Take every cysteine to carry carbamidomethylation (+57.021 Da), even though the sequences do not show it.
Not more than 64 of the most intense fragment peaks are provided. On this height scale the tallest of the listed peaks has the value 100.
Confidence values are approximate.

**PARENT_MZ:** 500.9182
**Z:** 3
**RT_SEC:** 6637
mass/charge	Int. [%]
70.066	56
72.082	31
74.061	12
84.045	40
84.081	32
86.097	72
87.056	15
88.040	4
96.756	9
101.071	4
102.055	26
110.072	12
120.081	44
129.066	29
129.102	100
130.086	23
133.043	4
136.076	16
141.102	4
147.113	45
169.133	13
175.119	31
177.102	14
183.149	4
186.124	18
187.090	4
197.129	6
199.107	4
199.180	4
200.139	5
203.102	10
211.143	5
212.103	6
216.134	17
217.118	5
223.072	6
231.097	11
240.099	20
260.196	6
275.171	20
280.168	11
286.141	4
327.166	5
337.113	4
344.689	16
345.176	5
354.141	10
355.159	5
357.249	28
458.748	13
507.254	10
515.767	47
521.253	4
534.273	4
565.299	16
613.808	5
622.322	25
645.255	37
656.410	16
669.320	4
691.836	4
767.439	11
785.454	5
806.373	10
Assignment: EQNVNLDELRDR (high, 99%)
Elemental formula: C60H101N21O24
Theoretical neutral mass: 1499.7328 Da
Explained intensity: 37%
Backbone bonds with an ion: 7 of 11
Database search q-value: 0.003
Measured neutral mass: 1499.733 Da
Residues whose order the peaks leave open: E1-Q2, L6-D7, L9-D11
Ion assignments: 72.082 (imm. V), 84.045 (imm. E-H2O), 86.097 (imm. L/I), 87.056 (imm. N), 88.040 (imm. D), 101.071 (imm. Q), 102.055 (a1), 175.119 (y1), 240.099 (b2-H2O), 280.168 (y4²⁺), 344.689 (y5²⁺), 354.141 (b3-H2O), 458.748 (y7²⁺), 507.254 (y8-NH3²⁺), 515.767 (y8²⁺), 565.299 (y9²⁺), 613.808 (y10-NH3²⁺), 622.322 (y10²⁺)

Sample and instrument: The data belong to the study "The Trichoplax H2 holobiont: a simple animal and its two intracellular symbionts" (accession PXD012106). In terms of species, the sample is from Trichoplax sp. H2. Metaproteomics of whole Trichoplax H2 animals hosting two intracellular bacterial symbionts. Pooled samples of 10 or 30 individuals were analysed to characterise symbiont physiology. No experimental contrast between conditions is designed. Sample details: material: whole animals. Enzyme used for proteolysis: trypsin. Acquired on Q Exactive with HCD.